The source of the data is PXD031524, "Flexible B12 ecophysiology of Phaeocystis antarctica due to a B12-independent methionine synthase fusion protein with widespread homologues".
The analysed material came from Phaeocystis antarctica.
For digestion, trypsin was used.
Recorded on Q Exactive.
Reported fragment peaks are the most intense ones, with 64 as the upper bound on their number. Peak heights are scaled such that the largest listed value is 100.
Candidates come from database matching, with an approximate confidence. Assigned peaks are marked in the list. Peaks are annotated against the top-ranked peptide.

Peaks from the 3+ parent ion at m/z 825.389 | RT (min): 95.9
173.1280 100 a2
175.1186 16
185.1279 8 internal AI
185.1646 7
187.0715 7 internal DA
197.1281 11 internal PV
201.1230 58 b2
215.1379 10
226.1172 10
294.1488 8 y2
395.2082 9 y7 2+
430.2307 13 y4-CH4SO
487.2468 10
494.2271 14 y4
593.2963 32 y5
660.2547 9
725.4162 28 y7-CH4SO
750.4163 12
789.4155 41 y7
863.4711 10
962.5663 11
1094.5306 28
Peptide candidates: {"TVIDWEHFEDAINDPVVAEM(ox)K": 0.90}
PTMs: oxidation on M20; Formula: C110H164N26O37S; Explained intensity: 73%; Bonds covered: 5 of 20; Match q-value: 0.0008; From protein: ATP synthase subunit d, mitochondrial (PANT1444_LOCUS17895, A0A7S0HXQ8); Position in protein: 101-121; Residues whose order the peaks leave open: T1-V2, I3-D14, P15-V16, A18-E19, M20-K21